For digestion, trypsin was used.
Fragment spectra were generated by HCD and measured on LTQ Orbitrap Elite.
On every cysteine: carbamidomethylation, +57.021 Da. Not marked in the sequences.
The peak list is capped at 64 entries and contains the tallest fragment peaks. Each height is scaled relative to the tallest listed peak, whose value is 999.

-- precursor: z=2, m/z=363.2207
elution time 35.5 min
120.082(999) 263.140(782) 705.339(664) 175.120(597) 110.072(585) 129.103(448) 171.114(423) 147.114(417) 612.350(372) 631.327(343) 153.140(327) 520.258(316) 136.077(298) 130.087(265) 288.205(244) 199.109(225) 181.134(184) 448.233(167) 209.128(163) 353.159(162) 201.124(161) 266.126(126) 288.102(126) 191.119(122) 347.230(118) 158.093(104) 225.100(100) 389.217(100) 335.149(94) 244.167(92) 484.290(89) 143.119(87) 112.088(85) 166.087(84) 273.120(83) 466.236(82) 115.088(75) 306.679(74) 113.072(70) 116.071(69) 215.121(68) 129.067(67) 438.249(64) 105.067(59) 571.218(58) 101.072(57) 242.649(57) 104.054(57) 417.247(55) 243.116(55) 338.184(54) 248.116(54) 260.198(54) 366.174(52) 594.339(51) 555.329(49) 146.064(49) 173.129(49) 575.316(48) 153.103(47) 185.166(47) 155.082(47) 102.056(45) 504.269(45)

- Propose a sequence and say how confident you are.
  #1 LGAHSIK (prob. 0.99)

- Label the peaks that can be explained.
  110.072: immonium H, 129.103: y1-H2O, 130.087: y1-NH3, 143.119: a2, 147.114: y1, 153.103: b2-H2O, 171.114: b2, 242.649: y4++, 260.198: y2, 266.126: int GAH, 306.679: y6++, 338.184: int HSI, 347.230: y3, 353.159: int GAHS, 448.233: b5-H2O, 484.290: y4, 555.329: y5, 594.339: y6-H2O, 612.350: y6

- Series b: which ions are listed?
  b2.